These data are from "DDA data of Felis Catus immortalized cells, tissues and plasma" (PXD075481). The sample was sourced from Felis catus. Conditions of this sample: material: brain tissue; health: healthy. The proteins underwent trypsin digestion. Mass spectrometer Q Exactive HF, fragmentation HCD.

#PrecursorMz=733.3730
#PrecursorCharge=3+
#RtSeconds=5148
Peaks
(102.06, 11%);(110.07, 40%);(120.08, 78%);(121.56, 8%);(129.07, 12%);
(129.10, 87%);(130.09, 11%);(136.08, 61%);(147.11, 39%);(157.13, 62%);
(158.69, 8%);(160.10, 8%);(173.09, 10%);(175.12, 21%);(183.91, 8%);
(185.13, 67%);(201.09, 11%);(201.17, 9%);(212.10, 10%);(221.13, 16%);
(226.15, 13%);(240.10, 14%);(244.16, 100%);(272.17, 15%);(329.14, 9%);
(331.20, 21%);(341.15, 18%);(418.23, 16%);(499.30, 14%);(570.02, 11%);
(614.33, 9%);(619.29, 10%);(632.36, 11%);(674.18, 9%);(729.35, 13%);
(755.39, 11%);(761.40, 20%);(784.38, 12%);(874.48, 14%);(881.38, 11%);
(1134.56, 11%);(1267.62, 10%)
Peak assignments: E immonium 102.06, F immonium 120.08, y1-H2O 129.10, y1-NH3 130.09, Y immonium 136.08, y1 147.11, a2 157.13, internal AE-CO 173.09, b2 185.13, internal AE 201.09, y2-H2O 226.15, y2 244.16, internal AEQ 329.14, y3 331.20, y4 418.23, y6 632.36, y7 761.40, y8 874.48, y10-H2O 1134.56
Match: IAEQTFIKDDYLETISSPK (99%)
Molecular formula: C99H156N22O34; Monoisotopic mass: 2197.1154 Da; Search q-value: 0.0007; Protein: SH3-containing GRB2-like protein 3-interacting protein 1 (SGIP1, A0ABI7Z037); Observed mass: 2197.097 Da; Order taken from the database: I1-A2, E3-Y11, T14-I15